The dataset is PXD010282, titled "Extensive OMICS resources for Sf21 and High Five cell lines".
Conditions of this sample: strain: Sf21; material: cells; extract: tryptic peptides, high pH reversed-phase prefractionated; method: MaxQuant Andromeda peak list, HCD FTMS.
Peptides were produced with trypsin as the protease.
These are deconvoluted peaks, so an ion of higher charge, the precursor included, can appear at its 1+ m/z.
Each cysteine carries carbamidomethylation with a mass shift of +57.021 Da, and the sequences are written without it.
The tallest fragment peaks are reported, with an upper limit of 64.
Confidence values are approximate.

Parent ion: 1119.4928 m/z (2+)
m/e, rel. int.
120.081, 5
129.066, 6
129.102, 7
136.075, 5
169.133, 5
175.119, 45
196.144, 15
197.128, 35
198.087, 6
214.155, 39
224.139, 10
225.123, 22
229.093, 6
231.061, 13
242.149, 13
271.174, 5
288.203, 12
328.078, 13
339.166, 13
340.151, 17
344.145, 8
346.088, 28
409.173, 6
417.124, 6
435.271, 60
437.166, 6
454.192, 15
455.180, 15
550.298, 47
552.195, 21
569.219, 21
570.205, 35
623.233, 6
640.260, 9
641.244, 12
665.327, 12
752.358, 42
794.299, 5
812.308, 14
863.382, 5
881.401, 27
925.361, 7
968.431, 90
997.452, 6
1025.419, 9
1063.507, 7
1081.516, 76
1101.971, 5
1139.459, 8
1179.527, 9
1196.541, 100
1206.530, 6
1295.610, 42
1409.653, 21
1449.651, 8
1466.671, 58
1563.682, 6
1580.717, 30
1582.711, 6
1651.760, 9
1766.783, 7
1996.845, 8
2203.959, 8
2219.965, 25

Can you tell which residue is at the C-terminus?
R = arginine.

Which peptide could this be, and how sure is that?
QLDDDANGNVDLSESDDFLR
ID confidence: 0.99

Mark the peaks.
y1 +R 175.119, y2 +L 288.203, y3 +F 435.271, y4 +D 550.298, y5 +D 665.327, y6 +S 752.358, y7 +E 881.401, y8 +S 968.431, y9 +L 1081.516, y10 +D 1196.541, y11 +V 1295.610, y12 +N 1409.653, y13 +G 1466.671, y14 +N 1580.717, y15 +A 1651.760, y16 +D 1766.783, y18 +DD 1996.845, b2 +QL 242.149, y2-NH3 271.174, y7-H2O 863.382, y9-H2O 1063.507, y13-NH3 1449.651, y14-NH3 1563.682, b2-H2O 224.139, b2-NH3 225.123, b3-H2O 339.166, b3-NH3 340.151, b4-H2O 454.192, b4-NH3 455.180, b5-H2O 569.219, b5-NH3 570.205, b6-H2O 640.260, b6-NH3 641.244, b8-NH3 812.308, b9-H2O 925.361, b10-NH3 1025.419, b11-H2O 1139.459, a2 214.155, int(DD) 231.061, int(LDD) 344.145, int(DDD) 346.088, int(DDDA) 417.124, F immonium 120.081

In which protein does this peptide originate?
Stromal interaction molecule homolog isoform X1 (LOC118271127, A0A9R0EXI3, Spodoptera frugiperda), residues 85 to 104 (shared; other genes: 3).

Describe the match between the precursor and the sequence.
Using the theoretical m/z of 1119.4933, one obtains an error of -0.4 ppm.

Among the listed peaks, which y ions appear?
y1, y2, y3, y4, y5, y6, y7, y8, y9, y10, y11, y12, y13, y14, y15, y16 and y18.

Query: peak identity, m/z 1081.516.
m/z 1081.516 corresponds to y9, i.e. the last 9 residues (LSESDDFLR), charge 1+.